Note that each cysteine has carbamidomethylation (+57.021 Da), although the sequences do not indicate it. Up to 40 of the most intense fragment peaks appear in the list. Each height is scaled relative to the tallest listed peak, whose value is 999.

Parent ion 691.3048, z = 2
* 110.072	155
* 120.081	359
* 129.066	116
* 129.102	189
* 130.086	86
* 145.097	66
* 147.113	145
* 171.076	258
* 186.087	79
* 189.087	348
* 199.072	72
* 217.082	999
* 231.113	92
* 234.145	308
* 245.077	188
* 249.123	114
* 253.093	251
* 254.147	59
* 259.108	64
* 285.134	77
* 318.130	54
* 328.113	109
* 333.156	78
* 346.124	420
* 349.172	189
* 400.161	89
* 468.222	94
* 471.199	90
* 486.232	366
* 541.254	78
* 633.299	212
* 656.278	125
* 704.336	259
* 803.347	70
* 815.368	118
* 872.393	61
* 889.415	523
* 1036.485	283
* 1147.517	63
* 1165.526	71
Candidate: TDEFGQAFHDSK - 99%
Modifications: none; Molecular formula: C60H84N16O22; Theoretical neutral mass: 1380.5946 Da; Explained intensity: 86%; Bonds covered: 9 of 11; Stretches of unproven order: T1-D2, G5-Q6
Annotated peaks:
imm. H: 110.072
imm. F: 120.081
y1-H2O: 129.102
y1-NH3: 130.086
y1: 147.113
int. GQ: 186.087
a2: 189.087
b2-H2O: 199.072
b2: 217.082
y2: 234.145
int. DE: 245.077
int. HD: 253.093
int. FH: 285.134
a3: 318.130
b3-H2O: 328.113
int. FGQ: 333.156
b3: 346.124
y3: 349.172
int. FHD: 400.161
y4-H2O: 468.222
int. AFHD: 471.199
y4: 486.232
y5: 633.299
y6: 704.336
y7-NH3: 815.368
y8-NH3: 872.393
y8: 889.415
y9: 1036.485
y10-H2O: 1147.517
y10: 1165.526

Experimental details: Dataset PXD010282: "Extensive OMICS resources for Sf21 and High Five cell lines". The study covers Spodoptera frugiperda and Trichoplusia ni. Recorded for this sample: strain: Sf21; material: cells; extract: tryptic peptides, high pH reversed-phase prefractionated; method: MaxQuant Andromeda peak list, HCD FTMS. Protease used: trypsin. Note that fragments of known charge are reported as if singly charged.